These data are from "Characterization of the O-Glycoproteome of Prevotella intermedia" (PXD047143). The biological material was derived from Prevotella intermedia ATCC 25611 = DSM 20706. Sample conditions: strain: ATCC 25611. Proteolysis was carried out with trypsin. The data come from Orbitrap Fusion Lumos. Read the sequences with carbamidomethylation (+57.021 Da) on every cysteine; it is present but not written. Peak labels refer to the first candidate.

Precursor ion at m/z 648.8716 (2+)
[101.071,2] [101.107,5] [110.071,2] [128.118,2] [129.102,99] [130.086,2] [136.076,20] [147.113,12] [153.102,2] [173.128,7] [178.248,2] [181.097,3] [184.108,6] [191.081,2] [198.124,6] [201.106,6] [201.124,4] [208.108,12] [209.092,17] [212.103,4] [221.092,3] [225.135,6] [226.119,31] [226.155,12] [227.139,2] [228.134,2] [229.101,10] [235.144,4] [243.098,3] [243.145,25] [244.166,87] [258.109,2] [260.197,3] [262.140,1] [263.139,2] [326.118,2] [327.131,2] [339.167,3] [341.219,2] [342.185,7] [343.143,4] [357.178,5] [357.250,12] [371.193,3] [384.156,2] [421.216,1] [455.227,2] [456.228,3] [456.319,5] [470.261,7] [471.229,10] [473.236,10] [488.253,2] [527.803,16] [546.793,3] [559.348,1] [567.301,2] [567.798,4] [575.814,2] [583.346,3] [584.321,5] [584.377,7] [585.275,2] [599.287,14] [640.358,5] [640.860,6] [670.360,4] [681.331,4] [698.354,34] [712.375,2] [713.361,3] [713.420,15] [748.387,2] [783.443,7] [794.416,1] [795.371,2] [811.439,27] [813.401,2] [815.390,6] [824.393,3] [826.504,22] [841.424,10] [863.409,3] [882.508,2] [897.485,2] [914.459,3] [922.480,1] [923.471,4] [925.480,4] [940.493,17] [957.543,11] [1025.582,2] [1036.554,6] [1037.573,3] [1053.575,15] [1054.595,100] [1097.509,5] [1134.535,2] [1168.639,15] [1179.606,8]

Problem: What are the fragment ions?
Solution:
ion	m/z
y1	147.113
y2	244.166
y3	357.250
y4	456.319
y5	584.377
y6	713.420
y7	826.504
y8	957.543
y9	1054.595
y9^2	527.803
y10	1168.639
b2	243.145
b5	584.321
b6	713.361
b7	841.424
b7^2	421.216
b8	940.493
b9	1053.575
b10^2	575.814
y1-H2O	129.102
y1-NH3	130.086
y2-H2O	226.155
y2-NH3	227.139
y9-NH3	1037.573
b2-H2O	225.135
b2-NH3	226.119
b5-NH3	567.301
b7-NH3	824.393
b8-H2O	922.480
b8-NH3	923.471
b9-NH3	1036.554
a1	101.107
a9	1025.582
precursor-NH3^2	640.358
int NP-CO	184.108
int PM-CO	201.106
int NP	212.103
int QV	228.134
int PM	229.101
int EQ	258.109
int EQV-H2O	339.167
int QVL	341.219
int PMI	342.185
int NPM	343.143
int EQV	357.178
int IEQ	371.193
int NPMI	456.228
int IEQV	470.261
int PMIE	471.229
int PMIEQ	599.287
int PMIEQV	698.354
immonium Q	101.071
precursor-NH3^2 iso1	640.860

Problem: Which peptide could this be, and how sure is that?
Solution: KNPMIEQVLPK
Reliability: 0.99
Probable second peptide in the scan: YGYVDNLPNDK, charge 2, m/z 649.31; its peaks: b2 221.092, y2 262.140, b3 384.156, y4 473.236, y7 815.390, y8 914.459